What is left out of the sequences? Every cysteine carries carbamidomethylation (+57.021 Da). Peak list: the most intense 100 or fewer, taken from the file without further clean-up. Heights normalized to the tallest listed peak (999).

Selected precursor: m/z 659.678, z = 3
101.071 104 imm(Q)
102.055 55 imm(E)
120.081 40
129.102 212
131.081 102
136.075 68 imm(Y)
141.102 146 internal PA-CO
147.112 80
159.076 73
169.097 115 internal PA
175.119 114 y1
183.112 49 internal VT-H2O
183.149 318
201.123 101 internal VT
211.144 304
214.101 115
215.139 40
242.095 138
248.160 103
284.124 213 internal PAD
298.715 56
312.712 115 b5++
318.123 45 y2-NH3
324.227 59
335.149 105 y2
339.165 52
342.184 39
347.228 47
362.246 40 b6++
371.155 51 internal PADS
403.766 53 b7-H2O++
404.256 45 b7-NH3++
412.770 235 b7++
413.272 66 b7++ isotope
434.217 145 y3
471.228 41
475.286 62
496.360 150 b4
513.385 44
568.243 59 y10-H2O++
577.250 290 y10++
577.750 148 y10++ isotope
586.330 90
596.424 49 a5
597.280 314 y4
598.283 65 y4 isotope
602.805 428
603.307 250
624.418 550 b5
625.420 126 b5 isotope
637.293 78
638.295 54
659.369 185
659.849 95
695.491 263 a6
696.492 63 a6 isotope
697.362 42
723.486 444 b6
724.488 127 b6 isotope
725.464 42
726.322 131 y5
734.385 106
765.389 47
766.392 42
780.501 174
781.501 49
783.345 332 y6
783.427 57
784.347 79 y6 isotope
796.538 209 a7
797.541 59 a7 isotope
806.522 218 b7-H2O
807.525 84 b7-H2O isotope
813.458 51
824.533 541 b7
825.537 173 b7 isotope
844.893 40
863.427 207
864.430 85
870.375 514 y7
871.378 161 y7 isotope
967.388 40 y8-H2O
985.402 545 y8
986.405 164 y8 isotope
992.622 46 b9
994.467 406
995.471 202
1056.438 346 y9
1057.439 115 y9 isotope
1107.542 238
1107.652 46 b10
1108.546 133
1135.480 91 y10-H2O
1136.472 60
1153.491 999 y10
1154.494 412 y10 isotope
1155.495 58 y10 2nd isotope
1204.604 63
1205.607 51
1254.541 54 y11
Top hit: LRLLQVTPADSGEYVCR
Chance of being right: 0.99
Modifications: only the fixed ones
Calculated mass: 1976.0149 Da
Explained intensity: 66%
Backbone bonds with an ion: 13 of 16
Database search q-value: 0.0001
Species: Homo sapiens
Observed mass: 1976.012 Da
Stretches of unproven order: L1-L4
Apparently also in the isolation window: LPLMECVQVTK/2 at m/z 659.35, with 147.112 -> y1 | 211.144 -> b2 | 248.160 -> y2 | 324.227 -> b3 | 347.228 -> y3 | 475.286 -> y4 | 734.385 -> y6 | 863.427 -> y7 | 994.467 -> y8 | 1204.604 -> y10

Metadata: Material from Homo sapiens was analysed. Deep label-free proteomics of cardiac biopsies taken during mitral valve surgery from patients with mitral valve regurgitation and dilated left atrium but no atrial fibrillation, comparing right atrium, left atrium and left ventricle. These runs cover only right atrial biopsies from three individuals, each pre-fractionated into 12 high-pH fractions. The digest was prepared with trypsin. Instrument used: Q Exactive. Fragmentation used: HCD.